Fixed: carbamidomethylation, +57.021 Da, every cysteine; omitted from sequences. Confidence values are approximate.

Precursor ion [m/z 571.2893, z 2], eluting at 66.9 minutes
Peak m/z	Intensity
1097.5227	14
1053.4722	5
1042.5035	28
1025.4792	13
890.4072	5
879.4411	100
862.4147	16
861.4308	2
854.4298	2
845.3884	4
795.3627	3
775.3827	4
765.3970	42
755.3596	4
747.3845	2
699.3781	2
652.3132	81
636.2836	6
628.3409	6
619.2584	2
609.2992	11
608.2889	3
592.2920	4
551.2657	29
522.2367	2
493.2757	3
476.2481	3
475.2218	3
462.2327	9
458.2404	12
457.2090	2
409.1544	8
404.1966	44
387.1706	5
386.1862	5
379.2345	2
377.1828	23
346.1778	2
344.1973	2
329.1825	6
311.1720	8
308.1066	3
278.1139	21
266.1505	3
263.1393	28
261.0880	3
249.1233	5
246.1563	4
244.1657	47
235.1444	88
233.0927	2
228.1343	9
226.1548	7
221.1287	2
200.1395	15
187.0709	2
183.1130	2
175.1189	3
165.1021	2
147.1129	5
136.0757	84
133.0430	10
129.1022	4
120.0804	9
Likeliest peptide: VYNITFCPK
Chance of being right: 0.99
Competing matches: none in contention
Modifications: only the fixed ones; Theoretical neutral mass: 1140.5638 Da; Precursor error: +0.2 ppm; Explained intensity: 85%; Backbone bonds with an ion: 8 of 8; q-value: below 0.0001; Protein: DUF4776 domain-containing protein (g.28630, A0A1B6FYN2); Residues whose order the peaks leave open: none
Fragment annotation: {"imm F": 120.0804, "y1-H2O+": 129.1022, "imm C(cam)": 133.0430, "imm Y": 136.0757, "y1+": 147.1129, "NI-CO internal": 200.1395, "TF-CO internal": 221.1287, "y2-H2O+": 226.1548, "NI internal": 228.1343, "a2+": 235.1444, "y2+": 244.1657, "TF internal": 249.1233, "b2+": 263.1393, "YN internal": 278.1139, "FC internal": 308.1066, "NIT-H2O internal": 311.1720, "NIT internal": 329.1825, "b3+": 377.1828, "y3-H2O+": 386.1862, "y3-NH3+": 387.1706, "y3+": 404.1966, "TFC internal": 409.1544, "NITF internal": 476.2481, "ITFC internal": 522.2367, "y4+": 551.2657, "y5+": 652.3132, "y6-H2O+": 747.3845, "y6+": 765.3970, "y7-H2O+": 861.4308, "y7-NH3+": 862.4147, "y7+": 879.4411, "y8-NH3+": 1025.4792, "y8+": 1042.5035}
Probable second peptide in the scan: AFVHHYVGEGMEEGEFSEAR [z=4] - y1+ 175.1189, y2+ 246.1563, y4+ 462.2327, y5+ 609.2992, b6+ 755.3596, y7+ 795.3627, b7+ 854.4298, b10+ 1097.5227

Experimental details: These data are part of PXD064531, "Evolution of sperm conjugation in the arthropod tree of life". Experimental condition: organism: Cuerna striata; material: spermatostyles (pooled from several males); extract: SDS-PAGE gel slice, in-gel tryptic digest; fraction: gel slice 2. Enzymatic digestion was performed using trypsin. The instrument in this experiment was Orbitrap Fusion Lumos.